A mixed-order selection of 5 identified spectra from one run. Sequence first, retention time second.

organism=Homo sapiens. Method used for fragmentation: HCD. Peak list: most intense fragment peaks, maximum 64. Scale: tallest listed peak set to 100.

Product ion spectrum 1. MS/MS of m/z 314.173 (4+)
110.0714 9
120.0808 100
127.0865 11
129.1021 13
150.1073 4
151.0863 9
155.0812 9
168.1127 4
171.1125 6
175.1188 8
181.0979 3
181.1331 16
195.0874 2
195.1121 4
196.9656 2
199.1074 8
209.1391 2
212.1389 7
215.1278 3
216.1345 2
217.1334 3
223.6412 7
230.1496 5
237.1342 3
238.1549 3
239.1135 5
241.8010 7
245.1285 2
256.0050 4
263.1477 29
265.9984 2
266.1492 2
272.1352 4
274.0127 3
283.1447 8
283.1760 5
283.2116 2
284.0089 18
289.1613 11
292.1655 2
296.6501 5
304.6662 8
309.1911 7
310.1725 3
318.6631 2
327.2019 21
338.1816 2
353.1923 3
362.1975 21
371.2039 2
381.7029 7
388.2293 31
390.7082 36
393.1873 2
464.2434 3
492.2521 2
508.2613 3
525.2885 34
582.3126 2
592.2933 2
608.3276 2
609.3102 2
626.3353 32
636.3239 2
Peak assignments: 175.1188: y1 +R | 289.1613: y2 +N | 388.2293: y3 +V | 525.2885: y4 +H | 263.1477: y4++ | 626.3353: y5 +T | 362.1975: y6++ +P | 241.8010: y6+++ | 390.7082: y7++ +G | 464.2434: y8++ +F | 230.1496: b2 +KT | 327.2019: b3 +P | 266.1492: b5++ +FG | 272.1352: y2-NH3 | 371.2039: y3-NH3 | 508.2613: y4-NH3 | 608.3276: y5-H2O | 609.3102: y5-NH3 | 304.6662: y5-H2O++ | 353.1923: y6-H2O++ | 381.7029: y7-H2O++ | 212.1389: b2-H2O | 309.1911: b3-H2O | 310.1725: b3-NH3 | 127.0865: int. GP-CO | 155.0812: int. GP | 171.1125: int. TP-CO | 181.0979: int. TP-H2O | 199.1074: int. TP | 209.1391: int. HV-CO | 217.1334: int. PF-CO | 237.1342: int. HV | 239.1135: int. TH | 245.1285: int. PF | 338.1816: int. THV | 393.1873: int. GPTH | 110.0714: imm(H) | 120.0808: imm(F)
Best match: KTPFGPTHVNR 99%
RT (min): 27.8

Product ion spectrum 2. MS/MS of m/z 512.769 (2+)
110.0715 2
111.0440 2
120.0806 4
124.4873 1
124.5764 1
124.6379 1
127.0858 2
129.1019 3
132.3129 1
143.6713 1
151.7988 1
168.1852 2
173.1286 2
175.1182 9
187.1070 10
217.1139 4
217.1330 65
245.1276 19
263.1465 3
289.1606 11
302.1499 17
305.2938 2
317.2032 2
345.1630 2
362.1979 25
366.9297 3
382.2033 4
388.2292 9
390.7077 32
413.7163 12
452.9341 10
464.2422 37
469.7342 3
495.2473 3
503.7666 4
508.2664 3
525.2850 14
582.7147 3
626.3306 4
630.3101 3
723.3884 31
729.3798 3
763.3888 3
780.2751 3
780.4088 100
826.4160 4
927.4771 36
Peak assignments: 175.1182: y1 +R | 289.1606: y2 +N | 388.2292: y3 +V | 525.2850: y4 +H | 263.1465: y4++ | 626.3306: y5 +T | 723.3884: y6 +P | 362.1979: y6++ | 780.4088: y7 +G | 390.7077: y7++ | 927.4771: y8 +F | 464.2422: y8++ | 245.1276: b2 +PF | 302.1499: b3 +G | 508.2664: y4-NH3 | 763.3888: y7-NH3 | 217.1330: a2 | 503.7666: p-H2O++ | 110.0715: imm(H) | 120.0806: imm(F)
Best match: PFGPTHVNR 99%
RT (min): 30.1

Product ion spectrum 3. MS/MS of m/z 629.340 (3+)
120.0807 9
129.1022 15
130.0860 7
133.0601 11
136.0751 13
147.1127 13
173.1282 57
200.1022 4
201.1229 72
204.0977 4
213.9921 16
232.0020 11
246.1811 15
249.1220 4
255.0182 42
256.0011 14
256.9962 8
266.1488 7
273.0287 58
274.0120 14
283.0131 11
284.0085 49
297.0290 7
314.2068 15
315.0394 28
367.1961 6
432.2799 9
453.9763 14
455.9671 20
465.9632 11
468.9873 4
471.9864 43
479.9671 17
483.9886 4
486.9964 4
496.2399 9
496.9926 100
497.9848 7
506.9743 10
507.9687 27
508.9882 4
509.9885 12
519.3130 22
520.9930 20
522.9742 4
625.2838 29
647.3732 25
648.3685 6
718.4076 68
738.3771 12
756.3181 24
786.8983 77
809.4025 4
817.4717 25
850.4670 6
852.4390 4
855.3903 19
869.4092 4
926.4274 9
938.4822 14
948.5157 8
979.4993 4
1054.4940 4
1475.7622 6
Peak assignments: 147.1127: y1 +K | 246.1811: y2 +V | 173.1282: y3++ +V | 432.2799: y4 +S | 519.3130: y5 +S | 647.3732: y6 +Q | 718.4076: y7 +A | 817.4717: y8 +V | 948.5157: y9 +M | 738.3771: y14++ | 786.8983: y15++ +P | 201.1229: b2 +SL | 314.2068: b3 +L | 938.4822: b9 | 129.1022: y1-H2O | 130.0860: y1-NH3 | 266.1488: int. PPA | 367.1961: int. PPAT | 496.2399: int. PPATE | 625.2838: int. PPATEE
Best match: SLLPPATEEMVAQSSVVK 90%
RT (min): 48.7

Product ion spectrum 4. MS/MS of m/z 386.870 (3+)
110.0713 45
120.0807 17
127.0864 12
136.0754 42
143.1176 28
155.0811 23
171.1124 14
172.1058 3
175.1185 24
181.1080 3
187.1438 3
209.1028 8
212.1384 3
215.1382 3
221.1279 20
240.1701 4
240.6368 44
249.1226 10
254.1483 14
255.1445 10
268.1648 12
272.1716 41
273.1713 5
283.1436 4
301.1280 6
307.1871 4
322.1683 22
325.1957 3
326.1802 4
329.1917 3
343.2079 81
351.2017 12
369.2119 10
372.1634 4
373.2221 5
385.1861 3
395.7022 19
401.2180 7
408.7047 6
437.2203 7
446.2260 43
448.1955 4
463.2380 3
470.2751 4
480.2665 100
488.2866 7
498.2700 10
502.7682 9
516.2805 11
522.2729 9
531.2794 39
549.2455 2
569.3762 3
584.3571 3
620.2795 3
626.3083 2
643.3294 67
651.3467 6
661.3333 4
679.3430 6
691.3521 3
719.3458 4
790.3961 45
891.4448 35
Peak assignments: 175.1185: y1 +R | 272.1716: y2 +P | 343.2079: y3 +A | 172.1058: y3++ | 480.2665: y4 +H | 240.6368: y4++ | 643.3294: y5 +Y | 322.1683: y5++ | 790.3961: y6 +F | 395.7022: y6++ | 891.4448: y7 +T | 446.2260: y7++ | 502.7682: y8++ +L | 531.2794: y9++ +G | 155.0811: b2 +PG | 268.1648: b3 +L | 369.2119: b4 +T | 516.2805: b5 +F | 679.3430: b6 +Y | 408.7047: b7++ +H | 255.1445: y2-NH3 | 325.1957: y3-H2O | 326.1802: y3-NH3 | 463.2380: y4-NH3 | 626.3083: y5-NH3 | 437.2203: y7-H2O++ | 522.2729: y9-H2O++ | 351.2017: b4-H2O | 498.2700: b5-H2O | 661.3333: b6-H2O | 127.0864: a2 | 240.1701: a3 | 488.2866: a5 | 651.3467: a6 | 143.1176: int. GL-CO | 171.1124: int. GL | 181.1080: int. HA-CO | 187.1438: int. LT-CO | 209.1028: int. HA | 215.1382: int. LT | 221.1279: int. TF-CO | 249.1226: int. TF | 301.1280: int. YH | 372.1634: int. YHA | 448.1955: int. FYH | 549.2455: int. TFYH | 110.0713: imm(H) | 120.0807: imm(F) | 136.0754: imm(Y)
Best match: PGLTFYHAPR 90%
RT (min): 37.5

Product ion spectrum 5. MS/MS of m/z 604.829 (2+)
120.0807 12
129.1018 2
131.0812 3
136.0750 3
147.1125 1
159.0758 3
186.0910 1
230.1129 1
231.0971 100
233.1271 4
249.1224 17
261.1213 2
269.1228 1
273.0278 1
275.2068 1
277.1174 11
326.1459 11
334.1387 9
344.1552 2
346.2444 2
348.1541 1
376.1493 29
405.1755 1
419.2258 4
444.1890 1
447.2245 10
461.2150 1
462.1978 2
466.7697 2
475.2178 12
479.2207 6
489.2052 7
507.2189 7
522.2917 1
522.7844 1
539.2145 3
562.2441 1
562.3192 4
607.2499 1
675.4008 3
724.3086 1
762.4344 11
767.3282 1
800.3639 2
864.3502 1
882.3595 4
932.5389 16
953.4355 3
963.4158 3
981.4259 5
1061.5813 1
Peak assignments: 147.1125: y1 +K | 275.2068: y2 +K | 346.2444: y3 +A | 562.3192: y5 +SE | 675.4008: y6 +L | 762.4344: y7 +S | 932.5389: y9 +GL | 466.7697: y9++ | 1061.5813: y10 +E | 277.1174: b2 +FE | 334.1387: b3 +G | 447.2245: b4 +L | 129.1018: y1-H2O | 522.2917: y10-H2O++ | 522.7844: y10-NH3++ | 249.1224: a2 | 419.2258: a4 | 120.0807: imm(F)
Best match: FEGLSLSEAKK 99%
RT (min): 37.9